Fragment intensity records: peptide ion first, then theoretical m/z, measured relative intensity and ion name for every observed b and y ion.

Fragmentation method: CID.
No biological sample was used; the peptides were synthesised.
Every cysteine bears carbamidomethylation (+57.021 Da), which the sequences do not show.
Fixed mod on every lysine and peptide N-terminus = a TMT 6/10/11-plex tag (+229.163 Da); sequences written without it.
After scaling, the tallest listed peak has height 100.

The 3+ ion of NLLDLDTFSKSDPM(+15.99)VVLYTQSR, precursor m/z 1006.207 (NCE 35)
(457.30,3) [b2+],
(570.38,5) [b3+],
(654.32,3) [y5+],
(685.41,19) [b4+],
(767.40,3) [y6+],
(798.49,3) [b5+],
(803.47,5) [b10++],
(846.98,3) [b11++],
(866.47,5) [y7+],
(904.50,100) [b12++],
(913.52,16) [b6+],
(928.49,3) [y14++],
(953.02,8) [b13++],
(965.54,3) [y8+],
(1052.55,14) [y16++],
(1076.07,3) [b15++],
(1125.61,5) [b16++],
(1166.61,14) [y18++],
(1182.15,3) [b17++],
(1209.63,38) [y10+],
(1224.12,5) [y19++],
(1280.66,3) [y20++],
(1421.75,3) [b21++]

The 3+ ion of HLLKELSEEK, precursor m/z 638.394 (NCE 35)
(367.23,31) [b1+],
(376.28,24) [y1+],
(475.83,34) [b4++],
(480.31,21) [b2+],
(482.26,2) [y6++],
(505.32,24) [y2+],
(540.35,100) [b5++],
(593.40,17) [b3+],
(596.89,99) [b6++],
(634.36,4) [y3+],
(660.89,35) [y7++],
(704.93,34) [b8++],
(717.43,56) [y8++],
(721.39,58) [y4+],
(769.45,28) [b9++],
(773.98,96) [y9++],
(834.48,31) [y5+],
(950.66,1) [b4+],
(963.52,12) [y6+],
(1279.81,2) [b7+]

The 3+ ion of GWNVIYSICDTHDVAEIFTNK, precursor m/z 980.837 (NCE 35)
(376.28,38) [y1+],
(473.27,14) [b2+],
(490.32,13) [y2+],
(490.78,6) [y6++],
(526.30,1) [y7++],
(575.84,4) [y8++],
(587.31,8) [b3+],
(591.37,17) [y3+],
(633.35,7) [y9++],
(686.38,17) [b4+],
(701.88,7) [y10++],
(738.43,42) [y4+],
(752.40,13) [y11++],
(799.47,24) [b5+],
(809.92,8) [y12++],
(838.41,17) [b12++],
(851.52,34) [y5+],
(889.93,11) [y13++],
(895.92,100) [b13++],
(945.46,63) [b14++],
(946.47,32) [y14++],
(962.53,48) [b6+],
(989.99,4) [y15++],
(1045.50,72) [b16++],
(1049.56,8) [b7+],
(1051.60,41) [y7+],
(1071.52,11) [y16++],
(1102.04,20) [b17++],
(1128.06,13) [y17++],
(1150.67,18) [y8+],
(1162.65,13) [b8+],
(1175.57,21) [b18++],
(1177.60,4) [y18++],
(1226.10,7) [b19++],
(1234.62,10) [y19++],
(1265.69,18) [y9+],
(1283.12,10) [b20++],
(1322.68,6) [b9+],
(1327.66,7) [y20++],
(1402.75,6) [y10+],
(1437.70,14) [b10+],
(1503.80,1) [y11+],
(1538.75,8) [b11+],
(1618.83,6) [y12+],
(1675.81,1) [b12+],
(1778.86,1) [y13+]

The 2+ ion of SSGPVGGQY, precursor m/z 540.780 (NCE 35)
(182.08,8) [y1+],
(310.14,6) [y2+],
(317.20,3) [b1+],
(367.16,6) [y3+],
(404.23,5) [b2+],
(424.18,33) [y4+],
(461.26,6) [b3+],
(523.25,11) [y5+],
(558.31,1) [b4+],
(620.30,3) [y6+],
(657.38,100) [b5+],
(677.33,4) [y7+],
(714.40,23) [b6+],
(764.36,3) [y8+],
(771.42,14) [b7+],
(899.48,23) [b8+]

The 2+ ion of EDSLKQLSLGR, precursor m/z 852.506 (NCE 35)
(345.22,2) [y3+],
(359.21,5) [b1+],
(432.26,4) [y4+],
(474.24,31) [b2+],
(515.83,2) [y7++],
(545.34,5) [y5+],
(561.27,4) [b3+],
(580.34,3) [b6++],
(615.89,100) [y9++],
(636.88,3) [b7++],
(673.40,24) [y6+],
(674.36,12) [b4+],
(680.40,7) [b8++],
(736.94,7) [b9++],
(765.45,10) [b10++],
(1030.66,6) [y7+],
(1031.61,8) [b5+],
(1143.74,4) [y8+],
(1159.67,4) [b6+],
(1230.77,32) [y9+],
(1272.76,6) [b7+],
(1345.80,7) [y10+],
(1359.79,3) [b8+],
(1472.87,3) [b9+],
(1529.89,10) [b10+]

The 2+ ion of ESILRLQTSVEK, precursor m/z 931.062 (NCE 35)
(359.21,7) [b1+],
(376.28,23) [y1+],
(446.24,2) [b2+],
(505.32,10) [y2+],
(559.33,4) [b3+],
(585.86,1) [b8++],
(595.36,2) [y8++],
(604.39,7) [y3+],
(629.37,3) [b9++],
(651.90,2) [y9++],
(672.41,3) [b4+],
(678.91,4) [b10++],
(691.42,9) [y4+],
(708.44,4) [y10++],
(743.43,21) [b11++],
(751.96,100) [y11++],
(792.47,14) [y5+],
(828.51,10) [b5+],
(920.53,4) [y6+],
(941.60,2) [b6+],
(1033.61,14) [y7+],
(1069.66,9) [b7+],
(1170.70,3) [b8+],
(1189.71,5) [y8+],
(1257.74,4) [b9+],
(1356.80,8) [b10+],
(1415.88,1) [y10+],
(1485.85,32) [b11+],
(1502.91,3) [y11+]

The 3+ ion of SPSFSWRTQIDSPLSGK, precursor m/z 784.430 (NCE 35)
(317.20,6) [b1+],
(376.28,11) [y1+],
(414.26,2) [b2+],
(433.30,6) [y2+],
(501.29,2) [b3+],
(520.33,10) [y3+],
(523.31,2) [y8++],
(539.29,4) [b7++],
(587.34,1) [y9++],
(589.81,2) [b8++],
(633.41,7) [y4+],
(637.86,2) [y10++],
(648.36,4) [b4+],
(653.84,4) [b9++],
(710.38,6) [b10++],
(715.91,3) [y11++],
(730.47,17) [y5+],
(735.39,10) [b5+],
(767.90,100) [b11++],
(808.95,2) [y12++],
(811.41,7) [b12++],
(817.50,60) [y6+],
(852.47,3) [y13++],
(859.94,2) [b13++],
(916.48,4) [b14++],
(921.47,4) [b6+],
(926.00,3) [y14++],
(932.53,7) [y7+],
(960.00,2) [b15++],
(969.52,4) [y15++],
(988.51,4) [b16++],
(1018.04,38) [y16++],
(1045.61,2) [y8+],
(1077.57,1) [b7+],
(1173.67,1) [y9+],
(1274.72,3) [y10+],
(1306.67,1) [b9+],
(1534.79,3) [b11+]

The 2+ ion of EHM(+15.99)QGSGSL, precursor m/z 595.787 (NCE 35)
(219.13,1) [y2+],
(276.16,3) [y3+],
(359.21,4) [b1+],
(363.19,4) [y4+],
(386.19,10) [b4++],
(414.70,33) [b5++],
(420.21,10) [y5+],
(458.21,38) [b6++],
(486.72,43) [b7++],
(496.27,56) [b2+],
(530.24,100) [b8++],
(548.27,39) [y6+],
(643.31,23) [b3+],
(695.30,15) [y7+],
(771.37,25) [b4+],
(828.39,14) [b5+],
(832.36,4) [y8+],
(915.42,3) [b6+],
(972.44,4) [b7+]

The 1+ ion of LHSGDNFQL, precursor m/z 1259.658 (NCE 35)
(480.31,20) [b2+],
(521.27,2) [y4+],
(567.35,13) [b3+],
(624.37,6) [b4+],
(739.39,100) [b5+],
(780.35,3) [y7+],
(853.44,33) [b6+],
(917.41,56) [y8+],
(1000.50,46) [b7+],
(1128.56,86) [b8+]

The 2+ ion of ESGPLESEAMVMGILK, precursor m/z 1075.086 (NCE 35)
(359.21,22) [b1+],
(376.28,53) [y1+],
(446.24,21) [b2+],
(489.36,56) [y2+],
(503.27,23) [b3+],
(600.32,11) [b4+],
(602.44,14) [y3+],
(659.47,68) [y4+],
(713.40,40) [b5+],
(718.89,2) [y11++],
(790.51,100) [y5+],
(823.96,6) [y13++],
(842.45,97) [b6+],
(889.57,53) [y6+],
(895.98,2) [y15++],
(929.48,25) [b7+],
(1020.61,41) [y7+],
(1058.52,37) [b8+],
(1091.65,45) [y8+],
(1129.56,59) [b9+],
(1220.69,23) [y9+],
(1260.60,70) [b10+],
(1307.73,93) [y10+],
(1359.67,77) [b11+],
(1436.77,27) [y11+],
(1490.71,38) [b12+],
(1547.73,29) [b13+],
(1549.85,5) [y12+],
(1646.91,22) [y13+],
(1660.81,39) [b14+],
(1703.93,19) [y14+],
(1773.90,33) [b15+],
(1790.96,25) [y15+]

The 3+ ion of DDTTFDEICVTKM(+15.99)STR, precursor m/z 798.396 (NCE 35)
(460.22,50) [b2+],
(735.39,100) [y10++],
(924.41,100) [b6+],
(967.48,75) [y14++],
(1053.46,50) [b7+],
(1110.03,25) [b15++]

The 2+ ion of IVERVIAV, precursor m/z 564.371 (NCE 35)
(189.12,9) [y2+],
(343.25,39) [b1+],
(364.24,65) [b4++],
(413.77,35) [b5++],
(442.32,26) [b2+],
(470.31,70) [b6++],
(505.83,100) [b7++],
(557.38,43) [y5+],
(571.37,30) [b3+],
(686.42,22) [y6+],
(727.47,9) [b4+],
(785.49,100) [y7+],
(826.53,4) [b5+],
(939.62,9) [b6+]

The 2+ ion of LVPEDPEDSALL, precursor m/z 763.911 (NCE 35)
(245.19,6) [y2+],
(343.25,19) [b1+],
(442.32,97) [b2+],
(668.42,6) [b4+],
(744.38,10) [y7+],
(783.45,16) [b5+],
(859.40,3) [y8+],
(1009.54,3) [b7+],
(1085.50,100) [y10+],
(1124.57,3) [b8+],
(1184.57,10) [y11+],
(1211.60,6) [b9+],
(1282.64,32) [b10+]